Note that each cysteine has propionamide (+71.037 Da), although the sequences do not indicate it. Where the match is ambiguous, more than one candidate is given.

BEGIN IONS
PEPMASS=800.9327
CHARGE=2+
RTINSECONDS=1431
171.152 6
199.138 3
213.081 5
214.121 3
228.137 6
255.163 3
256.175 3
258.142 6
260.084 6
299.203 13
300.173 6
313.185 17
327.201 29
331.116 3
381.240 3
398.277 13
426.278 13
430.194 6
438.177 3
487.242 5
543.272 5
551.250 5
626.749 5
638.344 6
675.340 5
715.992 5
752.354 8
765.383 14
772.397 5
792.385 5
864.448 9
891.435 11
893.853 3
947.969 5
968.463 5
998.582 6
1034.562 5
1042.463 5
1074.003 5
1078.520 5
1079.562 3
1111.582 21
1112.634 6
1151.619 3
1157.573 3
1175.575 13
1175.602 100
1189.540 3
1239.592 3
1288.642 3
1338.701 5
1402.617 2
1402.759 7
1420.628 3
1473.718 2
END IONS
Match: VVGGLPDVVTIM(+15.99)EQK 90%
Theoretical neutral mass: 1599.8542 Da | Precursor mass error: -2.1 ppm | Bonds covered: 6 of 14 | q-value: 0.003 | Organism: Dicentrarchus labrax | Observed mass: 1599.851 Da | Stretches of unproven order: V1-G4, P6-D7, T10-I11, M12-K15
Assignments: y10 at 1175.60, VGGL internal at 327.20, b4 at 313.19, y6 at 765.38, b5 at 426.28, a5 at 398.28, y7 at 864.45, GGL internal at 228.14, a2 at 171.15, y2-NH3 at 258.14, b7 at 638.34, y4 at 551.25, VGG internal at 214.12, y10-H2O at 1157.57

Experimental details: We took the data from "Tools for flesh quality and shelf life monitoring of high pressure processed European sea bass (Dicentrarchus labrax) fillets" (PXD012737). This one is from Dicentrarchus labrax. Conditions of this sample: run type: pooled QC. enzyme=trypsin. Acquisition instrument: TripleTOF 5600.